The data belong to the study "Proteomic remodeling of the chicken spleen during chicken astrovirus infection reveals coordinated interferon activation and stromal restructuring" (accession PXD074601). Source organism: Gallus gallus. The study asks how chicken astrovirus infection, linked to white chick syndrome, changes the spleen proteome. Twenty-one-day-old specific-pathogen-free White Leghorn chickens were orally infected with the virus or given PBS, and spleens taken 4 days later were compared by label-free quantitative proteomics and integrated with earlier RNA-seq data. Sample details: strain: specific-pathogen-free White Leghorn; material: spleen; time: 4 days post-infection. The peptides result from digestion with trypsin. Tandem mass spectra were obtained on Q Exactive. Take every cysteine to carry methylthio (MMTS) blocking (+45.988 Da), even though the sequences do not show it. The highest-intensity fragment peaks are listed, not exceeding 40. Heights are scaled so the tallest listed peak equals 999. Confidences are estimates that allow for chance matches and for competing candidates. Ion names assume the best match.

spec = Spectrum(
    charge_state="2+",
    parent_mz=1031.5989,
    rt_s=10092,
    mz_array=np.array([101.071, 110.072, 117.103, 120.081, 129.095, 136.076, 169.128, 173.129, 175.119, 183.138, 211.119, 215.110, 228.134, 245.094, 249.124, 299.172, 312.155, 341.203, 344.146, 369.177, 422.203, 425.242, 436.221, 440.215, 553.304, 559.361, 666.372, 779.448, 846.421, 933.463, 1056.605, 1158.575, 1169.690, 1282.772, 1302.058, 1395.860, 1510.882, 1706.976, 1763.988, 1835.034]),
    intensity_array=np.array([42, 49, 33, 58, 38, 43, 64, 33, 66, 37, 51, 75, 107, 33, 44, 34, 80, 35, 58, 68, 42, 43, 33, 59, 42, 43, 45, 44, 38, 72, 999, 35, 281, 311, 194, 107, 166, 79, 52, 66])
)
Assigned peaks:
  1056.605 y10
  1282.772 y12
  1169.690 y11
  1510.882 y14
  228.134 b2
  1395.860 y13
  312.155 internal PVD
  369.177 internal GPVD
  175.119 y1
  559.361 y5
  425.242 internal PVDI
  101.071 Q immonium
  299.172 b3
  436.221 b5-NH3
Suggested sequence: VQAGPVDILLPSALEIGLTR
Est. probability: 99%
Modified residues: none
Elemental formula: C93H160N24O28
Error: -0.1 ppm
Share of listed intensity explained: 63%
Cleavages seen: 9 of 19
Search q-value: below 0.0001
From protein: Interferon induced protein 35 (IFI35, A0A8V0ZNC1)
Protein's organism: Gallus gallus
Precursor neutral mass: 2061.183 Da
Residues whose order the peaks leave open: V1-Q2, G4-V6, P11-E15, I16-T19